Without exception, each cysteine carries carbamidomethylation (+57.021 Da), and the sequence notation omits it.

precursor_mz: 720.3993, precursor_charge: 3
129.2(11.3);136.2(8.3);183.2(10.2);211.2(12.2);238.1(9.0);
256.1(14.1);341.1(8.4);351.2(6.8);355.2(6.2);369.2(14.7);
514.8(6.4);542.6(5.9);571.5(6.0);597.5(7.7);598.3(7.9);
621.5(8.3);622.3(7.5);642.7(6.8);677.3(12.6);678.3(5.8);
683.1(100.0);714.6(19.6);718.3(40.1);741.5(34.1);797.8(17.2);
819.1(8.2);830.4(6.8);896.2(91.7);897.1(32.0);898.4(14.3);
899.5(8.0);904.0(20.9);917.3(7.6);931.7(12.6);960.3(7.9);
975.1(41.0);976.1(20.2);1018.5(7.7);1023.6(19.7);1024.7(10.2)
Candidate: IPSAPVIPTHQTSVTTERPK
Probability correct: 0.99
Modifications: none
Monoisotopic mass: 2158.1746 Da
Backbone bonds with an ion: 10 of 19
Source protein: Oxysterol-binding protein (Osbpl7, A2A716)
Position in protein: 219-238
Protein's organism: Mus musculus
Measured neutral mass: 2158.176 Da
Order not shown by the fragments: P5-V6, P8-T9, H10-Q11, V14-K20
Peak identities:
mz,ion
129.2,y1-H2O
183.2,a2
211.2,b2
341.1,a4
351.2,b4-H2O
369.2,b4
571.5,b11++
621.5,y17+++
642.7,y11++
683.1,y19+++
741.5,y13++
797.8,y14++
830.4,y7
896.2,y16++
917.3,y8
931.7,y17++
975.1,y18++
1018.5,y9
1023.6,y19++

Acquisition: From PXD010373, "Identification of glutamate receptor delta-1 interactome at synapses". Sample species: Mus musculus. The sample: strain: Swiss; material: brain synaptic membrane fraction; time: postnatal day 15; extract: immunoprecipitation, on-bead tryptic digest. Cleavage enzyme: trypsin. Instrument = Orbitrap Fusion Lumos; fragmentation = HCD. Expect fragment mass errors of up to 0.5 m/z.